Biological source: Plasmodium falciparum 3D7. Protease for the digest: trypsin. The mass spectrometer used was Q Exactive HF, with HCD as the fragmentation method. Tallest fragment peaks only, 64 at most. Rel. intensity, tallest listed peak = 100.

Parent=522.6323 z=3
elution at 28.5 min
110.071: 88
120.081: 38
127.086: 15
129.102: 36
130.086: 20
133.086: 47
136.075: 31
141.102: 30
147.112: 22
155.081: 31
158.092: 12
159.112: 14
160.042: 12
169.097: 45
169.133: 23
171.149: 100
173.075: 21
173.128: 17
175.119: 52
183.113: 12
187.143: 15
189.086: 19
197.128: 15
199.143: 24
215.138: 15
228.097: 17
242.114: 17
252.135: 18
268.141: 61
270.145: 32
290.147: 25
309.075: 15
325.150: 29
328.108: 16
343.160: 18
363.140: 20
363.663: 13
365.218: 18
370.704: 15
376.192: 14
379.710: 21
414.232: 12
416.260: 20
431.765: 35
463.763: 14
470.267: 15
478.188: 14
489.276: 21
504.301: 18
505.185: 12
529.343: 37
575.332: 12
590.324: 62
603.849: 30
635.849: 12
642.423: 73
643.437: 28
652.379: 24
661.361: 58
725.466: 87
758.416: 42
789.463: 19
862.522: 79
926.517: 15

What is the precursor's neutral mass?
First m/z − 1.00728, then × 3: 1564.875 Da.

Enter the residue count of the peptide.
Length: 14 residues.

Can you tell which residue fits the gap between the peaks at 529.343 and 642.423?
Delta = 113.080; match: leucine or isoleucine (L/I) (residue mass 113.084).

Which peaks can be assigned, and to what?
175.119 [y1 +R]; 416.260 [y3 +QL]; 529.343 [y4 +L]; 642.423 [y5 +I]; 789.463 [y6 +M[+15.9949]]; 926.517 [y7 +H]; 463.763 [y7^2]; 635.849 [y11^2]; 199.143 [b2 +VV]; 158.092 [y1-NH3]; 725.466 [y6-CH4SO]; 862.522 [y7-CH4SO]; 431.765 [y7-CH4SO^2]; 603.849 [y11-CH4SO^2]; 171.149 [a2]; 242.114 [int. PGS]; 343.160 [int. PGST]; 110.071 [immonium H]

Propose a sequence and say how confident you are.
VVPGSTVHM[+15.9949]ILQLR - near certain

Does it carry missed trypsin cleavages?
The peptide contains none.

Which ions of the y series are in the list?
y1, y3, y4, y5, y6, y7 and y11.

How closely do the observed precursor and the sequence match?
The theoretical m/z is 522.6326, which gives an error of -0.6 ppm.

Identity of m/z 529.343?
m/z 529.343 is due to y4, that is, the last 4 residues (LQLR), charge 1+.